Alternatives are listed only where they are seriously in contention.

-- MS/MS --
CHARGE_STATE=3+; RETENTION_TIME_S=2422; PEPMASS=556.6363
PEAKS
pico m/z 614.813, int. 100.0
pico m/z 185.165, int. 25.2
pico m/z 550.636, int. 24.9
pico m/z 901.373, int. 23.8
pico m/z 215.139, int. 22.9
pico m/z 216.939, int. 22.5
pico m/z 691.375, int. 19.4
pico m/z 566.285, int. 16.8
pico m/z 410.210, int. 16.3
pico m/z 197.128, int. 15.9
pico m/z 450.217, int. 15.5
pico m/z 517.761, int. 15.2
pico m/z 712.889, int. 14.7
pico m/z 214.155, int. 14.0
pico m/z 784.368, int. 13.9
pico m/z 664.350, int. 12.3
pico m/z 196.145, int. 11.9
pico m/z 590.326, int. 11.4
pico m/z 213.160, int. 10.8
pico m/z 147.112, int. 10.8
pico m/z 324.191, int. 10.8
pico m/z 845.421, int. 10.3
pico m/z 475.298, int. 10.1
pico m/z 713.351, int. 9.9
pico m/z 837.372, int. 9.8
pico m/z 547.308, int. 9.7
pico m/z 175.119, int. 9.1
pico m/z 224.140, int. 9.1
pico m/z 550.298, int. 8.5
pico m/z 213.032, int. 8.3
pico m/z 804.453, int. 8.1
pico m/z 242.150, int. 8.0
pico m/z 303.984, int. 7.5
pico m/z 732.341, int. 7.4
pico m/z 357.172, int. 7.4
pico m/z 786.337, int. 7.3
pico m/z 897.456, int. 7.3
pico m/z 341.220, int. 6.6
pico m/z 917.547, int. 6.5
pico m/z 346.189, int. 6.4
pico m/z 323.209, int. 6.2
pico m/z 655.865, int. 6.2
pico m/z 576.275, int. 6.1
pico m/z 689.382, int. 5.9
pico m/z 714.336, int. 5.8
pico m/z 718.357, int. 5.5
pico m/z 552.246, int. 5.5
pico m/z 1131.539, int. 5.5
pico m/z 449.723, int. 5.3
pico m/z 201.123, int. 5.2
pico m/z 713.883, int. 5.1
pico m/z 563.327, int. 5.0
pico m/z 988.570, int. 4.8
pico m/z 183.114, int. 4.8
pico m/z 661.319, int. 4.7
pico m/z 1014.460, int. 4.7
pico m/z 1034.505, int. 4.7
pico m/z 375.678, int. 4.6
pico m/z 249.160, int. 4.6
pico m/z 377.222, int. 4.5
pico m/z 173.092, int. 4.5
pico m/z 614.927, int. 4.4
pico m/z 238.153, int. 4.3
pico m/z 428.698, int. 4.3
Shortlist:
* QLVVPPHLAHGESGAR (very strong, 99%)
Calculated mass: 1666.8903 Da | Precursor error: -2.0 ppm | Intensity explained: 40% | Source protein: Peptidyl-prolyl cis-trans isomerase FKBP10 (FKBP10, Q2HJ89) | Species: Bos taurus | Precursor neutral mass: 1666.887 Da | Order not shown by the fragments: Q1-L2, G11-A15
Peak labels: y_12++ (614.813), prec-H2O+++ (550.636), y_11++ (566.285), y_10++ (517.761), a_2 (214.155), y_8 (784.368), y_13++ (664.350), b_3-NH3 (324.191), y_1 (175.119), b_2-H2O (224.140), b_2 (242.150), y_7++ (357.172), y_9 (897.456), b_3 (341.220), b_3-H2O (323.209), y_6 (576.275), y_14++ (713.883), y_10 (1034.505), b_7-H2O++ (377.222)

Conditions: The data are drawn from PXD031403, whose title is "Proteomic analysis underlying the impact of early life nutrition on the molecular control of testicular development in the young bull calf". The sample was prepared from Bos taurus. Experimental condition: material: testes parenchyma. Enzyme: trypsin. Measured on Q Exactive (HCD).